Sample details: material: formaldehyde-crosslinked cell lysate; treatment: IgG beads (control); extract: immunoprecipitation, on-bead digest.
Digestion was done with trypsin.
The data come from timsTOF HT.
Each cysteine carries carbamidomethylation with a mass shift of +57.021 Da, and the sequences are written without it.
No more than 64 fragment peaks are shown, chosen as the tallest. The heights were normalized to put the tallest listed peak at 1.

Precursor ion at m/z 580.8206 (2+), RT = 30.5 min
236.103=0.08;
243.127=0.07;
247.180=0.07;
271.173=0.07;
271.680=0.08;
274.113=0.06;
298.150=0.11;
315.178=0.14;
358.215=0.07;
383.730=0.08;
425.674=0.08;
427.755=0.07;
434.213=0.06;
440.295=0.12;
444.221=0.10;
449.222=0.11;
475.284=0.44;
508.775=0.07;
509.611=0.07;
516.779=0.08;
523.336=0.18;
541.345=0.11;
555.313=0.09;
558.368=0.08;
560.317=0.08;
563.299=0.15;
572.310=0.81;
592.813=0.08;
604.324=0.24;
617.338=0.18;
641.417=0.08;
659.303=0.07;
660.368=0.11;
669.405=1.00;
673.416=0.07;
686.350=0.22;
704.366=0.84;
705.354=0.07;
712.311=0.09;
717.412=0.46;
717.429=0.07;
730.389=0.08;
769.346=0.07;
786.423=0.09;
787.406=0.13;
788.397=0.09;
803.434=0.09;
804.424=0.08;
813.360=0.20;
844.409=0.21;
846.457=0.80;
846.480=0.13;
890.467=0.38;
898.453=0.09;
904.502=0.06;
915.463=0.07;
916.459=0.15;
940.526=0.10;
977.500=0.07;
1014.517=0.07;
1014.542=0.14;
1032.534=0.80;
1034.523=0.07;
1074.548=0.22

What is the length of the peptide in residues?
Length: 9 residues.

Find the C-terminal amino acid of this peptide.
K, that is, lysine.

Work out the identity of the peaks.
y4 475.284
y5 +E 604.324
y6 +I 717.412
y7 +E 846.457
y8 +W 1032.534
y8(2+) 516.779
b2 +KW 315.178
b3 +E 444.221
b5 +IE 686.350
b6 +T 787.406
b7 +Q 915.463
b8 +V 1014.517
b2-NH3 298.150
b7-H2O(2+) 449.222
p-NH3(2+) 572.310

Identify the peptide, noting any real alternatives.
* KWEIETQVK - almost certain, 99%

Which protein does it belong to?
Phosphoglycerate kinase (NEF87_004365, A0ABY6HXD5), residues 120 to 128.

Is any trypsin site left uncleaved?
n = 1; after K1.